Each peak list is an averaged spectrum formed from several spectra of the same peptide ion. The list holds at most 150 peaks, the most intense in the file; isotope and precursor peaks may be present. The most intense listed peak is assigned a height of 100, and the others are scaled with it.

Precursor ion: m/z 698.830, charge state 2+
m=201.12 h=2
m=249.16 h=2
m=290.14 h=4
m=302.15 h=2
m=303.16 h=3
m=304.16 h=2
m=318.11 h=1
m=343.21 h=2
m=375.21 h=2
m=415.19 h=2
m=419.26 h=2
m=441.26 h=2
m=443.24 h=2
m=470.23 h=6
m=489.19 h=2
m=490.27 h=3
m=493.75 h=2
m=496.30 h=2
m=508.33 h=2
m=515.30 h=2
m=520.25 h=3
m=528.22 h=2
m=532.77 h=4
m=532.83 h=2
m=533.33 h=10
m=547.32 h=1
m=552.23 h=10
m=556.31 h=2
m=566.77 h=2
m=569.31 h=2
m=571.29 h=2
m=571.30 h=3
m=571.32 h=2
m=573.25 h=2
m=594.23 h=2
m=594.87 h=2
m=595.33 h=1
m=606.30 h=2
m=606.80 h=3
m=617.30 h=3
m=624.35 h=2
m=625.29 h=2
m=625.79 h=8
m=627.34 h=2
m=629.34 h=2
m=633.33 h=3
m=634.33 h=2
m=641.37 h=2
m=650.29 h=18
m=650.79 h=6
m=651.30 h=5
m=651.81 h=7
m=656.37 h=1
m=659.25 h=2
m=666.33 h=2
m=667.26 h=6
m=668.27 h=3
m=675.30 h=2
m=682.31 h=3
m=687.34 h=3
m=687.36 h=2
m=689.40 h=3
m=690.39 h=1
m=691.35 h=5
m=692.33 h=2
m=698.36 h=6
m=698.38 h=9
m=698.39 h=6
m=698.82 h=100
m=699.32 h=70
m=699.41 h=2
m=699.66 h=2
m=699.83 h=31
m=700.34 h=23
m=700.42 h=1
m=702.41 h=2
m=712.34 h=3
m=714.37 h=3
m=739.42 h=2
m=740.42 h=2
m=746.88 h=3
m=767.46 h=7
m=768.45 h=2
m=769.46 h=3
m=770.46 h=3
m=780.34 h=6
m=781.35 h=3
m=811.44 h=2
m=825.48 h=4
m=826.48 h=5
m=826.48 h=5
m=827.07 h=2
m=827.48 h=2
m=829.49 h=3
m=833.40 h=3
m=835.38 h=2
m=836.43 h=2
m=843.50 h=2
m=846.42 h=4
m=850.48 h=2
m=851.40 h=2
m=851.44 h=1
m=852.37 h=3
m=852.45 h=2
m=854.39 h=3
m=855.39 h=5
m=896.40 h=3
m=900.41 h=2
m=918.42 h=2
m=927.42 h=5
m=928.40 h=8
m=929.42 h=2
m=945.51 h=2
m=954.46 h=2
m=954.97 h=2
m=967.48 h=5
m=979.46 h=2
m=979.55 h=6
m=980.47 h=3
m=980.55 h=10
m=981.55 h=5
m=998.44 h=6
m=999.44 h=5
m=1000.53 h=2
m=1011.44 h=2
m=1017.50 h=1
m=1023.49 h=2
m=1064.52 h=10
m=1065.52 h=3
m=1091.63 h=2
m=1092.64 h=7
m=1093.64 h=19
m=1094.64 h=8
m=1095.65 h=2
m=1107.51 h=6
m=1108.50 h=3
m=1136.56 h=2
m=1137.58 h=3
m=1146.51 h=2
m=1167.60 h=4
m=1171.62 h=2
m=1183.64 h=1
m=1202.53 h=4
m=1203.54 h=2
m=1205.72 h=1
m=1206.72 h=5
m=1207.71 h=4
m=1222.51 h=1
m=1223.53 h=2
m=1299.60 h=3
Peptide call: PPGFAFIDFDDR (high)
Bonds covered: 10 of 11
Order not fixed by the main ion series: F9-D10
Annotation:
290.14  y2 +DR
552.23  y4 +FD
667.26  y5 +D
780.34  y6 +I
927.42  y7 +F
998.44  y8 +A
573.25  y9 2+ +F
1202.53  y10 +G
1299.60  y11 +P
650.29  y11 2+
470.23  b5
617.30  b6 +F
1107.51  b10
1222.51  b11 +D
712.34  b7-H2O
698.82  precursor 2+
302.15  internal PGF
520.25  internal PGFAF
633.33  internal PGFAFI
634.33  internal PGFAFI isotope
650.79  y11 2+ isotope
668.27  y5 isotope
699.32  precursor 2+ isotope
699.83  precursor 2+ 2nd isotope
700.34  precursor 2+ 3rd isotope
781.35  y6 isotope
999.44  y8 isotope
1108.50  b10 isotope
1203.54  y10 isotope
1223.53  b11 isotope

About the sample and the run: In terms of species, the sample is from Zea mays. Fragmentation type: CID.